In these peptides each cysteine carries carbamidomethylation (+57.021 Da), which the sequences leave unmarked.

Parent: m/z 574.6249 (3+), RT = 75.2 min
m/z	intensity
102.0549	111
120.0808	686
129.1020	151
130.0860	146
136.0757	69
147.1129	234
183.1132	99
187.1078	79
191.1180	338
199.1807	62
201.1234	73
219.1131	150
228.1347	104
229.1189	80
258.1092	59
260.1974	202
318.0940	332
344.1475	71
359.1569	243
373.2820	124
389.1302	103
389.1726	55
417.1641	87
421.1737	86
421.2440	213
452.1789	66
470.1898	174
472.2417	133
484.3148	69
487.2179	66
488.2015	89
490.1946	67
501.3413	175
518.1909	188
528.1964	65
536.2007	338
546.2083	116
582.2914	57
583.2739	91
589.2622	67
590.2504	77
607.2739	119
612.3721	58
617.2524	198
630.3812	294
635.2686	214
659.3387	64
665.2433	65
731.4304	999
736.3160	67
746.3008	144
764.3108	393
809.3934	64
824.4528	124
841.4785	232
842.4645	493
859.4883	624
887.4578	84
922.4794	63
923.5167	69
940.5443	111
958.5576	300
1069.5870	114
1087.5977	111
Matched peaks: y1+ +K = 147.1129 | y2+ +L = 260.1974 | y3+ +I = 373.2820 | y4+ +Q = 501.3413 | y5+ +E = 630.3812 | y6+ +T = 731.4304 | y7+ +Q = 859.4883 | y8+ +V = 958.5576 | y9+ +E = 1087.5977 | b2+ +FA = 219.1131 | b4+ +SD = 421.1737 | b5+ +D = 536.2007 | b6+ +V = 635.2686 | b7+ +E = 764.3108 | y1-H2O+ = 129.1020 | y1-NH3+ = 130.0860 | y4-NH3+ = 484.3148 | y5-H2O+ = 612.3721 | y7-H2O+ = 841.4785 | y7-NH3+ = 842.4645 | y7-H2O++ = 421.2440 | y8-H2O+ = 940.5443 | y9-H2O+ = 1069.5870 | b5-H2O+ = 518.1909 | b6-H2O+ = 617.2524 | b7-H2O+ = 746.3008 | a2+ = 191.1180 | a6+ = 607.2739 | a7+ = 736.3160 | internal VE-CO = 201.1234 | internal VQ = 228.1347 | internal VE = 229.1189 | internal EQ = 258.1092 | internal SDD = 318.0940 | internal DVE = 344.1475 | internal QTE = 359.1569 | internal ASDD = 389.1302 | internal SDDV = 417.1641 | internal TEQI = 472.2417 | internal QTEQ = 487.2179 | E immonium = 102.0549 | F immonium = 120.0808
Match: FASDDVEVQTEQILK (near certain)
PTMs: none
Monoisotopic mass: 1720.8519 Da
Matched intensity: 84%
Bonds covered: 12 of 14
Species: Pisum sativum
Order taken from the database: F1-A2, S3-D4

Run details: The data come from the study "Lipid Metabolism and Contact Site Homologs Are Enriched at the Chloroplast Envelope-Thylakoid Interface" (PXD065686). Taxon: Lathyrus oleraceus. Experimental condition: material: chloroplast membrane fraction; extract: sucrose gradient membrane fraction, in-gel tryptic digest. Peptides were produced with trypsin as the protease. Acquisition instrument: Orbitrap Eclipse.